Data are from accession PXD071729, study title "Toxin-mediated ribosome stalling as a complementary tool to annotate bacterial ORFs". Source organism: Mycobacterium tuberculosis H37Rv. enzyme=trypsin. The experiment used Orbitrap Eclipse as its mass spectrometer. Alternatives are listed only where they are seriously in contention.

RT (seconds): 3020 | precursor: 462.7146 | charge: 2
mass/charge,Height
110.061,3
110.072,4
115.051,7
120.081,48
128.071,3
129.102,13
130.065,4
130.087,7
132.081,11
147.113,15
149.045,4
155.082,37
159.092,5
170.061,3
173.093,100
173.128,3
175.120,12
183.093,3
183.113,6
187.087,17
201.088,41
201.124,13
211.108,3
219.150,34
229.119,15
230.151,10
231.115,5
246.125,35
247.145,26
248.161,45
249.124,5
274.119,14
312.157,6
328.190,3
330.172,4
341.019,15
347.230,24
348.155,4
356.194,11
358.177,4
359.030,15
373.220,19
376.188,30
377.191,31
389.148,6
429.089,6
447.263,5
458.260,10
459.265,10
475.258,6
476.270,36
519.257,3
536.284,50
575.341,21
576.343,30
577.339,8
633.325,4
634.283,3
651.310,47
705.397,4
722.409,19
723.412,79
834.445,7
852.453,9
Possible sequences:
1) SWDYPTR 0.98
PTMs: none
Matched intensity: 19%
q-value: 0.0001
Species: Mycobacterium tuberculosis
Peak identities: 159.092 = imm W | 175.120 = y1 | 246.125 = a2 | 274.119 = b2 | 356.194 = y3-NH3 | 373.220 = y3 | 389.148 = b3 | 519.257 = y4-NH3 | 536.284 = y4 | 634.283 = y5-NH3 | 651.310 = y5